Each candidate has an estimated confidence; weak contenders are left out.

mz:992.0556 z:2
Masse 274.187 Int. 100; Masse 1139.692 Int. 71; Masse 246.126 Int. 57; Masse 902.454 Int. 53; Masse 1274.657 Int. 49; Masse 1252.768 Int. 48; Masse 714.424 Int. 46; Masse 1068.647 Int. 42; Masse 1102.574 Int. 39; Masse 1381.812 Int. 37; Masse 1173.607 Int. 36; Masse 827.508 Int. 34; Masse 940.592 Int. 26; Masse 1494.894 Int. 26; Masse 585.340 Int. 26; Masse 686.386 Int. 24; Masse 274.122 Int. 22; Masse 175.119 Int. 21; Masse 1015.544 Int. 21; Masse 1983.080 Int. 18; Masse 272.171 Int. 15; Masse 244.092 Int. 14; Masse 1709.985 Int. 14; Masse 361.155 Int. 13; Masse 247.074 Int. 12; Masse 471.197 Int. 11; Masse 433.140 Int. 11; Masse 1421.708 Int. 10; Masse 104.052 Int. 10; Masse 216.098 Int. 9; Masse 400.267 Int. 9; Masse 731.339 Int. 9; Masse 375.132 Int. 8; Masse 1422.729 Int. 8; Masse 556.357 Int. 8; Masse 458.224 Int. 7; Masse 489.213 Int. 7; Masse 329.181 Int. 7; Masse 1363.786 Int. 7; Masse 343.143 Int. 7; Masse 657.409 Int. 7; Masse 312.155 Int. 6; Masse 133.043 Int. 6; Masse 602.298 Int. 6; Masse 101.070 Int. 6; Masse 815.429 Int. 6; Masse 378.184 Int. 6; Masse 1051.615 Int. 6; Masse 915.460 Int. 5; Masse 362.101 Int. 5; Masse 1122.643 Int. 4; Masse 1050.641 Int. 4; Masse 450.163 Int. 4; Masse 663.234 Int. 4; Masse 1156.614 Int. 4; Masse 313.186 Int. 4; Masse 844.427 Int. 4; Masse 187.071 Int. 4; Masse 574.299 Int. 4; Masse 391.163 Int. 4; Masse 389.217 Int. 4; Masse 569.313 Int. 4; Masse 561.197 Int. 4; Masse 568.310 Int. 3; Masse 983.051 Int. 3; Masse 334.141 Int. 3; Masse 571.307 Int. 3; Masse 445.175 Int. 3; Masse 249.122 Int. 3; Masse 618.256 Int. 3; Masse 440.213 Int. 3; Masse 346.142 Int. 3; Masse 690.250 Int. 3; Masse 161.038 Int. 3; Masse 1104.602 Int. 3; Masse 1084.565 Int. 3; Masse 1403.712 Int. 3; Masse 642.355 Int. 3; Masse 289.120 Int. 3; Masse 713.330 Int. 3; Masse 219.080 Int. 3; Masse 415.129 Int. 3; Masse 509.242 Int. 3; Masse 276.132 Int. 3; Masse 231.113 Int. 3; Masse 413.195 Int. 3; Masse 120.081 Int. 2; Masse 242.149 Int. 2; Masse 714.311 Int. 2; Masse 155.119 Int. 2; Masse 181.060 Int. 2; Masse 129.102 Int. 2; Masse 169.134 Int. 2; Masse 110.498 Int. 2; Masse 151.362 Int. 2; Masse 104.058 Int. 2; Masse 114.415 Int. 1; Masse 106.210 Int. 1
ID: C[+57.0215]ISQLELAQLIGTGVKPR 99%
PTMs: carbamidomethylation on C1; Calculated mass: 1982.0983 Da; Share of listed intensity explained: 52%; Bond coverage: 15 of 17; Measured neutral mass: 1982.097 Da
Explained peaks: 101.07 is immonium Q, 133.04 is a1, 175.12 is y1, 216.10 is int SQ, 242.15 is int QL, 246.13 is a2, 272.17 is y2, 274.12 is b2, 313.19 is int LAQ, 329.18 is int ISQ, 343.14 is b3-H2O, 361.16 is b3, 400.27 is y3, 458.22 is int SQLE, 471.20 is b4-H2O, 489.21 is b4, 556.36 is y5, 574.30 is a5, 602.30 is b5, 657.41 is y6, 713.33 is b6-H2O, 714.31 is b6-NH3, 714.42 is y7, 731.34 is b6, 827.51 is y8, 844.43 is b7, 915.46 is b8, 940.59 is y9, 983.05 is precursor-H2O(2+), 1050.64 is y10-H2O, 1051.62 is y10-NH3, 1068.65 is y10, 1139.69 is y11, 1156.61 is b10, 1252.77 is y12, 1363.79 is y13-H2O, 1381.81 is y13, 1494.89 is y14, 1709.99 is y16

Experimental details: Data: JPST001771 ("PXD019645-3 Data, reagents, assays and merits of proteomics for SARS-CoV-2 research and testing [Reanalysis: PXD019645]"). The sample: material: cells. Proteins were digested with trypsin. Instrument for these spectra: Orbitrap Fusion Lumos.